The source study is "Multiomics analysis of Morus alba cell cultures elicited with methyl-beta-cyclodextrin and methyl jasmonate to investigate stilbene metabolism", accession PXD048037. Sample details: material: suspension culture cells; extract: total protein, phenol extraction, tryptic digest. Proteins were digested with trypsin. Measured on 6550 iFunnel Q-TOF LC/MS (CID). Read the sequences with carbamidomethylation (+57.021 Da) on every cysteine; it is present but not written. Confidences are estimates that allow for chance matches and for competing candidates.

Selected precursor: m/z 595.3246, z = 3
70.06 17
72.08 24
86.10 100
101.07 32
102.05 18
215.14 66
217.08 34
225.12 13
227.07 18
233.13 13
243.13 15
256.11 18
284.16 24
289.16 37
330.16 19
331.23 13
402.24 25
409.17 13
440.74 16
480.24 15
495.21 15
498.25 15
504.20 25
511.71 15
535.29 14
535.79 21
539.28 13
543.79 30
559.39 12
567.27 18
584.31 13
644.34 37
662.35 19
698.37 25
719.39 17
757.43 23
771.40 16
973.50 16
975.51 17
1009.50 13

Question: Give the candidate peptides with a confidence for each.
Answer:
#1 ELSPASLLSELNQIGGR | 99%

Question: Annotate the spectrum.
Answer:
mz,ion
70.06,imm(P)
86.10,imm(L/I)
101.07,imm(Q)
102.05,a1
215.14,a2
217.08,int SE
225.12,b2-H2O
243.13,b2
289.16,y3
330.16,b3
402.24,y4
480.24,b5-H2O
498.25,b5
535.29,y10-NH3++
543.79,y10++
567.27,b6-H2O
644.34,y6
698.37,b7
719.39,y14-NH3++
757.43,y7
771.40,y15++
973.50,y9
1009.50,b10-H2O

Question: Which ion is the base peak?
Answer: The ion imm(L/I) accounts for m/z 86.10: the immonium ion of leucine or isoleucine.

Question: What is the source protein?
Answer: argininosuccinate synthase (L484_002180, W9S1K2, Morus notabilis), residues 760 to 776.

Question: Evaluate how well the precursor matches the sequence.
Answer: The theoretical m/z is 595.3231, which gives an error of +2.5 ppm.

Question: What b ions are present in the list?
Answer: b2, b3, b5 and b7.